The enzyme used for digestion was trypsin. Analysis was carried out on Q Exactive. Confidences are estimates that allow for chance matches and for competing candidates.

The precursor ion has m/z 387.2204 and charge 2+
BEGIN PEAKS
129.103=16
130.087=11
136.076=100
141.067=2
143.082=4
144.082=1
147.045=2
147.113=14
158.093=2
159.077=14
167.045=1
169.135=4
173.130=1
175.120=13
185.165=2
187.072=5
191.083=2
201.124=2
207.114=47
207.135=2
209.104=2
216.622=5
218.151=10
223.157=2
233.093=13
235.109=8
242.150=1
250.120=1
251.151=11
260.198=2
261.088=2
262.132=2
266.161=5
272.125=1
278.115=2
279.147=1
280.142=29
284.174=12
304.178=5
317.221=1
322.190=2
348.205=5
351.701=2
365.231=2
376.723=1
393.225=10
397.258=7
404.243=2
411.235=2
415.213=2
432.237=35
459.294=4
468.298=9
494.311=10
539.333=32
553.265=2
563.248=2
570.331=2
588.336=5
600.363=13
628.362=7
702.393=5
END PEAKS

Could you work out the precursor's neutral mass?
772.426 Da, which is the difference m/z − 1.00728 multiplied by 2.

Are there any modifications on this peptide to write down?
None.

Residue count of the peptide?
The peptide is 7 residues long.

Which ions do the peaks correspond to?
* 147.113 = y1 +K
* 260.198 = y2 +L
* 397.258 = y3 +H
* 468.298 = y4 +A
* 539.333 = y5 +A
* 702.393 = y6 +Y
* 351.701 = y6 2+
* 235.109 = b2 +AY
* 129.103 = y1-H2O
* 130.087 = y1-NH3
* 207.114 = a2
* 143.082 = int AA
* 209.104 = int AH
* 223.157 = int HL-CO
* 251.151 = int HL
* 280.142 = int AAH
* 322.190 = int AHL
* 393.225 = int AAHL
* 136.076 = imm. Y

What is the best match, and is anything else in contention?
AYAAHLK
Confidence: confident

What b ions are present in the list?
b2.

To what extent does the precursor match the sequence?
That is an error of +4.0 ppm, since the calculated m/z is 387.2189.

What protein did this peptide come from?
Small ribosomal subunit protein eS19x (RPS19C, Q9FNP8), residues 18 to 24.